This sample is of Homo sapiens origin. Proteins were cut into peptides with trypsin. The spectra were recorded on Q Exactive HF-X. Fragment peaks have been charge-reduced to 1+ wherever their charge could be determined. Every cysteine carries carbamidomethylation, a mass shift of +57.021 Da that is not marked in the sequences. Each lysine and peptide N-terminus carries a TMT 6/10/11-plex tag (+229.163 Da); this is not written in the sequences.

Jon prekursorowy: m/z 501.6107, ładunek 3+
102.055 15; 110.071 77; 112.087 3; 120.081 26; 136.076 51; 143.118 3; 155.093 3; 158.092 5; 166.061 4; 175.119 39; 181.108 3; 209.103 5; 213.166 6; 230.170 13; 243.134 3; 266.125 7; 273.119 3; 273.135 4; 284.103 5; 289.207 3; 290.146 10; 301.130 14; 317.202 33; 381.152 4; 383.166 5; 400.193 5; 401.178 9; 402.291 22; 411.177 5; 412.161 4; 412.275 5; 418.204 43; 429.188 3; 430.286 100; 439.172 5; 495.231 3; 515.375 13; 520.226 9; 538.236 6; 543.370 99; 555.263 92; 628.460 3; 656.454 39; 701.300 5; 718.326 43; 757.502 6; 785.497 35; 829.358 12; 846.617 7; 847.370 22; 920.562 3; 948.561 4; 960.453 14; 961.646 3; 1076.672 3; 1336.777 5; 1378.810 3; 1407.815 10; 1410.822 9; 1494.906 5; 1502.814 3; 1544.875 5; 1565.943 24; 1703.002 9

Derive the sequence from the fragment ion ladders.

Precursor record: m/z 501.6107 | charge 3+ | neutral mass 1501.810 Da.

y ions, from the C-terminus, starting at water plus a proton (19.018):
y1 175.119: +156.101 = R
y2 290.146: +115.027 = D
y3 418.204: +128.058 = Q
y4 555.263: +137.059 = H
y5 718.326: +163.063 = Y
y6 847.370: +129.044 = E
y7 960.453: +113.083 = L/I
Gap from the last y ion to MH+: 542.36 = an unread stretch

The b series goes from the N-terminus, and its starting value is a proton (1.007):
b1 317.202: +316.195 = S with the terminal +229.16
b2 430.286: +113.084 = L/I
b3 543.370: +113.084 = L/I
b4 656.454: +113.084 = L/I
b5 785.497: +129.043 = E
b6 948.561: +163.064 = Y

For the matched peptide, SIILEYHQDR, the calculated mass is 1501.809 Da. The steps do not tell L from I, so the letters chosen there are not shown by the ladders.

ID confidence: 0.99
Peak annotations:
- E immonium, 102.06
- H immonium, 110.07
- R-NH3 immonium, 112.09
- Y immonium, 136.08
- y1-NH3, 158.09
- y1, 175.12
- cleaved tag, 230.17
- internal LE, 243.13
- internal HQ, 266.13
- y2-NH3, 273.12
- internal YH-CO, 273.14
- a1, 289.21
- y2, 290.15
- internal YH, 301.13
- b1, 317.20
- internal HQD, 381.15
- y3-H2O, 400.19
- y3-NH3, 401.18
- a2, 402.29
- b2-H2O, 412.28
- y3, 418.20
- internal YHQ, 429.19
- b2, 430.29
- a3, 515.38
- y4-NH3, 538.24
- b3, 543.37
- y4, 555.26
- a4, 628.46
- b4, 656.45
- y5-NH3, 701.30
- y5, 718.33
- a5, 757.50
- b5, 785.50
- y6-H2O, 829.36
- y6, 847.37
- a6, 920.56
- b6, 948.56
- y7, 960.45
- precursor, 1502.81